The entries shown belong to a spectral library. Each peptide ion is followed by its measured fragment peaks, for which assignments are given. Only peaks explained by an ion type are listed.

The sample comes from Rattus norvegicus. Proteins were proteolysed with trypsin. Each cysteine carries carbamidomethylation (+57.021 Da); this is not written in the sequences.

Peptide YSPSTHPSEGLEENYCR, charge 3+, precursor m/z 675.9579
102.055 81 imm E
110.071 403 imm H
136.075 999 imm Y
157.097 44 internal-SP-CO
167.081 63 internal-SP-H2O
175.119 163 y1
185.092 71 internal-SP
211.119 50 internal-TH-CO
223.107 338 a2
235.118 60 internal-HP
239.113 43 internal-TH
251.101 93 b2
318.121 51 y2-NH3
335.148 23 y2
423.197 62 internal-PSTH
498.211 24 y3
612.254 106 y4
737.309 24 y12-NH3++
741.297 117 y5
870.339 128 y6
1040.441 39 y8
1169.479 37 y9
1353.571 253 y11
Confidence: very strong, 99%